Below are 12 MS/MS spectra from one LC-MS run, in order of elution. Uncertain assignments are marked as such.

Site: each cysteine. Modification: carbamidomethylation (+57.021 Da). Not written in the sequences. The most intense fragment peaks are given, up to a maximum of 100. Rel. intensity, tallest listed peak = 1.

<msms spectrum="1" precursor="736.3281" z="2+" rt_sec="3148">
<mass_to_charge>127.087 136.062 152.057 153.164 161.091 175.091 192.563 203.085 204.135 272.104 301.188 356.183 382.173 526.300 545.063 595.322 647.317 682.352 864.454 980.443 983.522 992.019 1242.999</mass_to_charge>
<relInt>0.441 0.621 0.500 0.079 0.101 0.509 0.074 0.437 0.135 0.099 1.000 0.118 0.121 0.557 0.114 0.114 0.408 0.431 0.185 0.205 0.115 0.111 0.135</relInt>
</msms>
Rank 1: AMSTTSISS(+79.97)PQPGK [0.95]; or AMSTTSIS(+79.97)SPQPGK [0.05]
Annotation (best match):
175.091 a2
203.085 b2
204.135 y2
272.104 b3-18
301.188 y3
526.300 y5
595.322 y6-98
682.352 y7-98
980.443 y9
983.522 y10-98

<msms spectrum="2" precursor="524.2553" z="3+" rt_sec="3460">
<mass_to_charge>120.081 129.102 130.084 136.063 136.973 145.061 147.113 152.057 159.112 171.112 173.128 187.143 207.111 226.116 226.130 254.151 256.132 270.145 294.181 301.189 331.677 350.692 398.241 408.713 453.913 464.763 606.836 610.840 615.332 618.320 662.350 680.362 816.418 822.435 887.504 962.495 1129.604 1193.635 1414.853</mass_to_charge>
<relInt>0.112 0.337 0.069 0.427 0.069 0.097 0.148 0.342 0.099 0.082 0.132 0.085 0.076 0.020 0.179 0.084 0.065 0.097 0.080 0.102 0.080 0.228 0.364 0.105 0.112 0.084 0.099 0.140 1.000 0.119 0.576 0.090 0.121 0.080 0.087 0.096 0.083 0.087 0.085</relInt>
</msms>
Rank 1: GSVSSVS(+79.97)PKPPSSFK [0.55]; or GSVSS(+79.97)VSPKPPSSFK [0.20]; or GSVS(+79.97)SVSPKPPSSFK [0.10]
Annotation (best match):
120.081 Imm-F
129.102 y1-18
130.084 y1-17
145.061 b2
147.113 y1
226.116 b3-18
294.181 y2
331.677 y6^2
615.332 y12-98^2
662.350 y6
887.504 y8

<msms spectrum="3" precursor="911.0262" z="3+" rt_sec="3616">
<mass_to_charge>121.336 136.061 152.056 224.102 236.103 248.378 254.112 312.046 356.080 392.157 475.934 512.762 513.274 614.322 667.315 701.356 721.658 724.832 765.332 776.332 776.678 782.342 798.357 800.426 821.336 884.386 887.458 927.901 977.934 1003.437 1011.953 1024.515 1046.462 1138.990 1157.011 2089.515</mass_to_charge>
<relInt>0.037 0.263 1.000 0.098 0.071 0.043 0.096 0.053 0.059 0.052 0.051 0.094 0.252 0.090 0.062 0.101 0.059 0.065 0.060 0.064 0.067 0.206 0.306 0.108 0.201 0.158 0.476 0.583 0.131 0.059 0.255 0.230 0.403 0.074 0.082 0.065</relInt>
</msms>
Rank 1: ATS(+79.97)PSSS(+79.97)VSGDFDDGHHSVSTPGPSR [0.40]; or AT(+79.97)SPSSS(+79.97)VSGDFDDGHHSVSTPGPSR [0.10]; or ATSPS(+79.97)SS(+79.97)VSGDFDDGHHSVSTPGPSR [0.10]; or ATSPSS(+79.97)S(+79.97)VSGDFDDGHHSVSTPGPSR [0.05]; or none of these [0.35]
Annotation (best match):
512.762 y10^2
513.274 y5
614.322 y6
667.315 y13^2
701.356 y7
724.832 y14^2
798.357 y15^2
800.426 y8
884.386 y17^2
887.458 y9
927.901 y18^2
1011.953 y20-98^2
1024.515 y10

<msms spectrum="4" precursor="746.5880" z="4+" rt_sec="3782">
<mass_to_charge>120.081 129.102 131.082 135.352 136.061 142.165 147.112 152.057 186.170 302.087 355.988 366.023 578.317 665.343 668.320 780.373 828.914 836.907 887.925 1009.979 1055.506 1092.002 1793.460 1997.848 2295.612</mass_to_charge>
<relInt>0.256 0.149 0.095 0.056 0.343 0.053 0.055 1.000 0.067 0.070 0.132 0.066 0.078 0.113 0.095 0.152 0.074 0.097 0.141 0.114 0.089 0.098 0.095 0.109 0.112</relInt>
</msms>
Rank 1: SAS(+79.97)PTIEAQGTSPAHDNIAFQDSTSKDK [0.55]; or S(+79.97)ASPTIEAQGTSPAHDNIAFQDSTSKDK [0.15]; or SASPT(+79.97)IEAQGTSPAHDNIAFQDSTSKDK [0.10]; or SASPTIEAQGTS(+79.97)PAHDNIAFQDSTSKDK [0.05]
Annotation (best match):
120.081 Imm-F
129.102 y1-18
131.082 a2
147.112 y1
578.317 y5
665.343 y6
668.320 b7-98
780.373 y7
1009.979 y19^2
1055.506 y9

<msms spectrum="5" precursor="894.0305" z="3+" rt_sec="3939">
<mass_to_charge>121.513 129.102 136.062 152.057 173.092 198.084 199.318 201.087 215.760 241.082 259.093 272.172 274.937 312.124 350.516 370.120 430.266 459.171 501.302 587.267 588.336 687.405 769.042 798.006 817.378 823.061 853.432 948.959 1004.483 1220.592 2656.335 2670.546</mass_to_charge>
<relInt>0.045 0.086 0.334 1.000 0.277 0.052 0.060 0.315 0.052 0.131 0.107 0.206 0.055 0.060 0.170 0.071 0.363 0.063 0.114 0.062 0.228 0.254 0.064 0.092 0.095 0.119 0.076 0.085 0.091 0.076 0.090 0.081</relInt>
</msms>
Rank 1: AEEEEAS(+79.97)T(+79.97)EEEDKEGAVVSAPSVK [0.90]
Annotation:
129.102 y1-18
173.092 a2
201.087 b2
312.124 b3-18
430.266 y4
459.171 b4
501.302 y5
588.336 y6
687.405 y7

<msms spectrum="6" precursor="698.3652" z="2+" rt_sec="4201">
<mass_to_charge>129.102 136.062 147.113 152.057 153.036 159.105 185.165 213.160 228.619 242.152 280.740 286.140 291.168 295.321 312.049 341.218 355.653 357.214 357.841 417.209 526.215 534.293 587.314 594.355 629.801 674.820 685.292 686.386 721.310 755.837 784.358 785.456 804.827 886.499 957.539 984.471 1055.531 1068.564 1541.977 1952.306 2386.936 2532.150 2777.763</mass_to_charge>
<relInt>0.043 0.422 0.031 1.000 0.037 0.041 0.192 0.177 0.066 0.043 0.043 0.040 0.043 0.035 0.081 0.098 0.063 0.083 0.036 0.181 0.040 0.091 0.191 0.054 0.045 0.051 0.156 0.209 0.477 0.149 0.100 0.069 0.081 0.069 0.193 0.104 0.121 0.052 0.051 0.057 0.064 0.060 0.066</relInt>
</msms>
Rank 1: VLQATVVAVGS(+79.97)GSK [0.95]
Annotation:
129.102 y1-18
147.113 y1
185.165 a2
213.160 b2
291.168 y3
341.218 b3
417.209 y5-98
587.314 y7-98
594.355 b6-18
685.292 y7
686.386 y8-98
784.358 y8
785.456 y9-98
886.499 y10-98
957.539 y11-98
984.471 y10

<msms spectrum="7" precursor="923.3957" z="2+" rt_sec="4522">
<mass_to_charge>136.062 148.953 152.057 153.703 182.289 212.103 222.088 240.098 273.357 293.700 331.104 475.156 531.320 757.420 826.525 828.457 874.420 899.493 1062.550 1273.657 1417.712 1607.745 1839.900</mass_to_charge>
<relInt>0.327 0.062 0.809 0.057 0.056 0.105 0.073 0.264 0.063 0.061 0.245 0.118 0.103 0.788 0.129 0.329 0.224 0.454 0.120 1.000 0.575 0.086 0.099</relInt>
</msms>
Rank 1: T(+79.97)SCGSPNYAAPEVISGR [0.45]; or TS(+79.97)CGSPNYAAPEVISGR [0.40]; or TSCGS(+79.97)PNYAAPEVISGR [0.05]
Annotation (best match):
212.103 internal PN
331.104 b3-98
475.156 b5-98
531.320 y5
757.420 y7
828.457 y8
874.420 precursor-98^2
899.493 y9
1062.550 y10
1273.657 y12
1417.712 y14

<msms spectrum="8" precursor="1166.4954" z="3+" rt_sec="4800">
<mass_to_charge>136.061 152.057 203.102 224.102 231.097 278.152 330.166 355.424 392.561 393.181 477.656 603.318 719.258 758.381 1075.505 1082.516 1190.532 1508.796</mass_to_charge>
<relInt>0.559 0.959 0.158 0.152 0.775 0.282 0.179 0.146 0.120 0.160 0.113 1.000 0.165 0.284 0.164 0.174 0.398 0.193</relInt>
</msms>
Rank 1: TEVPGS(+79.97)PAGTEGNCQEATGPSTVDTQNEPLDMK [0.35]; or TEVPGSPAGTEGNCQEATGPS(+79.97)TVDTQNEPLDMK [0.10]; or TEVPGSPAGTEGNCQEAT(+79.97)GPSTVDTQNEPLDMK [0.05]; or none of these [0.50]
Annotation (best match):
203.102 a2
231.097 b2
278.152 y2
330.166 b3
393.181 y3
603.318 y5
1075.505 y9
1190.532 y10

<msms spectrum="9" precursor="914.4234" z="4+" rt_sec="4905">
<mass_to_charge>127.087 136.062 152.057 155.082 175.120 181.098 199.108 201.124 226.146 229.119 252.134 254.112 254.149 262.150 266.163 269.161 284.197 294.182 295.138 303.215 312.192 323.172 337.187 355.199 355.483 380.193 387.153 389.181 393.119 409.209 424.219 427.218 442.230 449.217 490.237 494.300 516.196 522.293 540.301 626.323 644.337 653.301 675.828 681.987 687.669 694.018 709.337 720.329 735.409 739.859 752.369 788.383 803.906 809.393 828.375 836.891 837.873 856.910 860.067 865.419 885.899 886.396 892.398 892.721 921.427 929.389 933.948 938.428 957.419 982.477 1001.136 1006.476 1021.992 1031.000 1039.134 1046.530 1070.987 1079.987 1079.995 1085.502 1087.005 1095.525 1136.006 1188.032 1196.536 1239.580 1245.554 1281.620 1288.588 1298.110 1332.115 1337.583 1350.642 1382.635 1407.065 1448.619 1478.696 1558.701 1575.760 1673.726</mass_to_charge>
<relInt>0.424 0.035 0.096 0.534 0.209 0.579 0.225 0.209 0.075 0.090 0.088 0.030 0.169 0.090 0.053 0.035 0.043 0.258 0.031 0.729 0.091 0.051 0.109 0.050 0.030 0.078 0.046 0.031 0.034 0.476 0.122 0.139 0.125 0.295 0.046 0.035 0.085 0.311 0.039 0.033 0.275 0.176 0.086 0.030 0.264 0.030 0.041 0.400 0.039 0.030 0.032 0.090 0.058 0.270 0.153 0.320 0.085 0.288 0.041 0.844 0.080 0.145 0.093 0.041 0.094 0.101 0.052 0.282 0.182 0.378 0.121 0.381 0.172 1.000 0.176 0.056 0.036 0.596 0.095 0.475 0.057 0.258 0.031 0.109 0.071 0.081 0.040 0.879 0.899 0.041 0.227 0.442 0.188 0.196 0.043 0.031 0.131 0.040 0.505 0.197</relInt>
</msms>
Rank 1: DLPTIPGVTSPSSDEPPMEASQSHLRNS(+79.97)PEDKR [0.40]; or DLPTIPGVTSPSSDEPPMEAS(+79.97)QSHLRNSPEDKR [0.30]; or DLPTIPGVTSPSSDEPPMEASQS(+79.97)HLRNSPEDKR [0.15]
Annotation (best match):
127.087 internal PG-28
155.082 internal PG
175.120 y1
181.098 internal PT-18
199.108 internal PT
201.124 a2
229.119 b2
254.149 internal PGV
294.182 internal LPT-18
303.215 y2
312.192 internal LPT
355.199 internal PGVT
387.153 internal PSSD
409.209 b4-18
427.218 b4
442.230 internal PGVTS
516.196 internal PSSDE
522.293 b5-18
540.301 b5
626.323 y5-18
644.337 y5
720.329 y18^3
803.906 y14-98^2
933.948 y16-98^2
982.477 y17-98^2
1031.000 y18-98^2
1039.134 y28^3
1070.987 y18-18^2
1079.987 y18^2
1095.525 y19-98^2
1136.006 y19-17^2
1245.554 y21^2
1288.588 y23-98^2
1332.115 y24-98^2
1337.583 y23^2
1382.635 y25-98^2
1478.696 b15-18
1575.760 b16-18

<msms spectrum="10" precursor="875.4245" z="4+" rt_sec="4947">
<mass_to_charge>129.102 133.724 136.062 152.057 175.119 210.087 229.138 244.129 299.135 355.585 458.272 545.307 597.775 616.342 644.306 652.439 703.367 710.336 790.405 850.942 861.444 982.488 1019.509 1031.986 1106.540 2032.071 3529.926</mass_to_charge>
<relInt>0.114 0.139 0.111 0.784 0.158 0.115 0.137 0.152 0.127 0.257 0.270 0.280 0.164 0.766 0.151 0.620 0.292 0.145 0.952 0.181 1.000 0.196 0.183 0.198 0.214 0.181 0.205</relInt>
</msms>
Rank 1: INKTS(+79.97)PVTASDPAGPSYAAATLQASSAASSASPVSR [0.65]; or INKTSPVTAS(+79.97)DPAGPSYAAATLQASSAASSASPVSR [0.10]; or INKT(+79.97)SPVTASDPAGPSYAAATLQASSAASSASPVSR [0.10]; or INKTSPVT(+79.97)ASDPAGPSYAAATLQASSAASSASPVSR [0.05]
Annotation (best match):
175.119 y1
229.138 b4^2
244.129 internal AAT
458.272 y4
545.307 y5
597.775 b11^2
616.342 y6
703.367 y7
710.336 b14^2
790.405 y8
850.942 precursor-98^4
861.444 y9
1019.509 y11
1031.986 b21-18^2
1106.540 y12

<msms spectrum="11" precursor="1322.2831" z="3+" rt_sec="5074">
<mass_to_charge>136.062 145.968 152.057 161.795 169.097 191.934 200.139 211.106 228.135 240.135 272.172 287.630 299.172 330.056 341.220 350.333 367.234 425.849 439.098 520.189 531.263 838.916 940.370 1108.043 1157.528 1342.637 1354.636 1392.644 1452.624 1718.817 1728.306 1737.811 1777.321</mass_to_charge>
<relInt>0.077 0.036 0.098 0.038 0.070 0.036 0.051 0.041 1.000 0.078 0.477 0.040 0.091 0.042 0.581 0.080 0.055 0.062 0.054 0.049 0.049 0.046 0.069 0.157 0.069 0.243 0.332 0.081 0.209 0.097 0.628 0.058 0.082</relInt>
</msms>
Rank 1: LNLAPAATTSNEPSGNNPPTHLSLDPTNAENTASQS(+79.97)PR [0.50]; or LNLAPAATTSNEPSGNNPPTHLSLDPTNAENTAS(+79.97)QSPR [0.05]; or none of these [0.45]
Annotation (best match):
169.097 internal AP
200.139 a2
211.106 b2-17
228.135 b2
240.135 internal APA
272.172 y2
299.172 internal NLA
341.220 b3
940.370 y8
1108.043 y21-98^2
1342.637 y26-98^2
1354.636 y13-98
1452.624 y13
1728.306 y34-98^2
1777.321 y34^2

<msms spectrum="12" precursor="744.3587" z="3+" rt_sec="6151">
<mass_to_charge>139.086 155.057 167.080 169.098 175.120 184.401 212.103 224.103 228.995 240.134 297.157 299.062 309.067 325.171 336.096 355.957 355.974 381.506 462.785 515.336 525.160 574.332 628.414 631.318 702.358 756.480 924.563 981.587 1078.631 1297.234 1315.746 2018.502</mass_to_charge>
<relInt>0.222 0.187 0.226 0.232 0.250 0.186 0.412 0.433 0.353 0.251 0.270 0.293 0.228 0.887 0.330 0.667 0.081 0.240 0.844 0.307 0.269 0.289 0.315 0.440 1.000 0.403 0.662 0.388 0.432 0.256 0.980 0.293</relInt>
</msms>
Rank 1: SS(+79.97)PAPNLAPAS(+79.97)PGPAQLQLVR [0.70]; or S(+79.97)SPAPNLAPAS(+79.97)PGPAQLQLVR [0.15]
Annotation (best match):
175.120 y1
240.134 internal APA
297.157 internal PAQ
336.096 internal S(+79.97)PA
462.785 y8^2
515.336 y4
574.332 y11-98^2
628.414 y5
756.480 y6
924.563 y8
981.587 y9
1078.631 y10
1315.746 y13-98

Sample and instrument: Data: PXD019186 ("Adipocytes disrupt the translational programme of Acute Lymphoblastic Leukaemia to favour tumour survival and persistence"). The sample material stems from Homo sapiens. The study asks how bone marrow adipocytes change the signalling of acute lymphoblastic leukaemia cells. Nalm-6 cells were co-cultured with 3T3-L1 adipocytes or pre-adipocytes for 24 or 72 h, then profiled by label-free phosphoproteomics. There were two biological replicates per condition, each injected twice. Sample details: strain: Nalm-6; material: leukaemia cells isolated from co-culture; health: acute lymphoblastic leukaemia; medium: RPMI 1640 with 10% FBS; extract: phosphopeptides (TiO2 enrichment). The protease used was trypsin. The data come from Q Exactive.